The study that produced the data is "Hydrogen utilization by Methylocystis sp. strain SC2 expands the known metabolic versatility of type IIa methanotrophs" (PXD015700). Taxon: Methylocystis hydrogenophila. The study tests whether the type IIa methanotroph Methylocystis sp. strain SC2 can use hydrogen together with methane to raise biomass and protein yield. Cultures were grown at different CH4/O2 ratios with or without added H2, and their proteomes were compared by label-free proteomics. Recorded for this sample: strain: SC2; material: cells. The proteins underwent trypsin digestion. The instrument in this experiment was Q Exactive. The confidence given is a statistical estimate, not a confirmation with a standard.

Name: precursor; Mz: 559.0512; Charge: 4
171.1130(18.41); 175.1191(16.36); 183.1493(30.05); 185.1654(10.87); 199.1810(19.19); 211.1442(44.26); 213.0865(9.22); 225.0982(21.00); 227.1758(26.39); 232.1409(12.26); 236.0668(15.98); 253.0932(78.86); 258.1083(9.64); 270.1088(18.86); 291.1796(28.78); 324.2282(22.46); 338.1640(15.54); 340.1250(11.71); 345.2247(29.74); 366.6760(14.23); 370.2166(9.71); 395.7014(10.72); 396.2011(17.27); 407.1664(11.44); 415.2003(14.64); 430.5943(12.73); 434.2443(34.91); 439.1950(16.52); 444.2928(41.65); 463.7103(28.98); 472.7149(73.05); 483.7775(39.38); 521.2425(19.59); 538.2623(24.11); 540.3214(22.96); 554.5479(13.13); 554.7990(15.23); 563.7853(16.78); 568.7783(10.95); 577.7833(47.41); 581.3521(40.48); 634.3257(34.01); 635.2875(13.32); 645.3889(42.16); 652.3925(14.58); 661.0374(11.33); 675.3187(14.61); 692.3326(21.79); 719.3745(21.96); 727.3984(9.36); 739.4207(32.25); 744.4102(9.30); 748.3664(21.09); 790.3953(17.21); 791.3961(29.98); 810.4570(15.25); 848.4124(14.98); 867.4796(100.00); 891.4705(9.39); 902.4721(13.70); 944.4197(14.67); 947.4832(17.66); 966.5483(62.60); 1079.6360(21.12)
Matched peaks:
- internal-IG, 171.1130
- y1, 175.1191
- internal-PL-CO, 183.1493
- internal-LI-CO, 199.1810
- internal-PL, 211.1442
- internal-PD, 213.0865
- a2, 225.0982
- internal-LI, 227.1758
- y2, 232.1409
- b2, 253.0932
- internal-GPD, 270.1088
- y5(2+), 291.1796
- internal-PLI, 324.2282
- b6(2+), 338.1640
- b3, 340.1250
- y3, 345.2247
- b7(2+), 366.6760
- y7(2+), 370.2166
- internal-HGPD, 407.1664
- b8(2+), 415.2003
- y13(3+), 430.5943
- y9(2+), 434.2443
- b4, 439.1950
- y4, 444.2928
- b9-H2O(2+), 463.7103
- b9(2+), 472.7149
- y10(2+), 483.7775
- b10(2+), 521.2425
- b5, 538.2623
- y11(2+), 540.3214
- parent-H2O(4+), 554.5479
- parent-NH3(4+), 554.7990
- b11-H2O(2+), 568.7783
- b11(2+), 577.7833
- y5, 581.3521
- b12(2+), 634.3257
- y13(2+), 645.3889
- y6, 652.3925
- y20(3+), 661.0374
- b6, 675.3187
- y7, 739.4207
- y8, 810.4570
- y9, 867.4796
- b9, 944.4197
- y10, 966.5483
- y11, 1079.6360
Shortlist:
1. DHSVVHGPDPLIVGASAHVIGR (confidence 0.99)
Mods: none
Error: -0.3 ppm
Matched intensity: 82%
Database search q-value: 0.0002
From protein: ADP/GDP-polyphosphate phosphotransferase (ppk2, A0ABX6ELM4)
Position in protein: 293-314
Precursor neutral mass: 2232.176 Da